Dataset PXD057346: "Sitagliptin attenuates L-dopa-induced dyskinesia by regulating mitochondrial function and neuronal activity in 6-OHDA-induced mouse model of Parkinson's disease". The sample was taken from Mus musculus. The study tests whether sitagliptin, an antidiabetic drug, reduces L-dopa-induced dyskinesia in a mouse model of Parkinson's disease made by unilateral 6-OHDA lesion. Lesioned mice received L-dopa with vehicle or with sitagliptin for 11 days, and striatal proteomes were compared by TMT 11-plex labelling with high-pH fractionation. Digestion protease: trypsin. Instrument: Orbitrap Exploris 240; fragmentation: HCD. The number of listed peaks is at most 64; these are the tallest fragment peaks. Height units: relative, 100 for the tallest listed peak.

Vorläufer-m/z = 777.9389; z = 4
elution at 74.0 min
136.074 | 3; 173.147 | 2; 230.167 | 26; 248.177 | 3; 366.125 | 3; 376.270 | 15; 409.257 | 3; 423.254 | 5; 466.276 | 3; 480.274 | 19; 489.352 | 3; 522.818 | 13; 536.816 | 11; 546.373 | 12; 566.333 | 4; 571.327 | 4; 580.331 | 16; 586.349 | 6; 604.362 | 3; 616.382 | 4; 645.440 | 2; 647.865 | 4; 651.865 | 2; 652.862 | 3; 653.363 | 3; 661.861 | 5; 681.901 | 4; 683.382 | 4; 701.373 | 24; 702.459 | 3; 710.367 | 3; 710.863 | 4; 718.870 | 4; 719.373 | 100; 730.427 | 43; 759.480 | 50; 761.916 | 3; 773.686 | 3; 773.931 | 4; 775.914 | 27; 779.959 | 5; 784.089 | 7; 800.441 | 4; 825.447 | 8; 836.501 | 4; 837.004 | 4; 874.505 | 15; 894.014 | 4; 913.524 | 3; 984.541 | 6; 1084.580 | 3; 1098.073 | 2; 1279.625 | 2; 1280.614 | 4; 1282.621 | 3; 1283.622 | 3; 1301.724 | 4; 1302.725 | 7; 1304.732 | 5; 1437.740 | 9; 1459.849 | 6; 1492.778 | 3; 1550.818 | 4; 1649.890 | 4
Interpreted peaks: y1 = 376.270, y2 = 489.352, y3 = 546.373, y4 = 645.440, y5 = 702.459, y6 = 759.480, y7 = 874.505, y8^2 = 616.382, y9^2 = 681.901, y10 = 1459.849, y10^2 = 730.427, y11^2 = 779.959, y12^2 = 836.501, y13^2 = 894.014, b3^2 = 423.254, b4^2 = 480.274, b5^2 = 536.816, b6^2 = 580.331, b7^2 = 661.861, b8 = 1437.740, b8^2 = 719.373, b9 = 1550.818, b9^2 = 775.914, b10 = 1649.890, b10^2 = 825.447, b14^3 = 784.089, b6-H2O^2 = 571.327, b7-H2O^2 = 652.862, b8-H2O^2 = 710.367, b8-NH3^2 = 710.863, prec-NH3^4 = 773.686, internal SYD = 366.125, internal PMK[+229.1629] = 586.349, internal PMK[+229.1629]N[+0.9840] = 701.373, imm Y = 136.074, cleaved tag = 230.167, b7-H2O^2 isotope = 653.363, prec-NH3^4 isotope = 773.931, y12^2 isotope = 837.004
Best match: [+229.1629]-EK[+229.1629]ENLSYDLVPMK[+229.1629]N[+0.9840]GGVGIK[+229.1629] (prob. 99%)
Theoretical neutral mass: 3107.7712 Da
Mass error: -14.4 ppm
Matched intensity: 83%
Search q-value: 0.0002
Protein: Heat shock protein 105 kDa (Hsph1, Q61699)
Taxon: Mus musculus
Order not shown by the fragments: E1-E3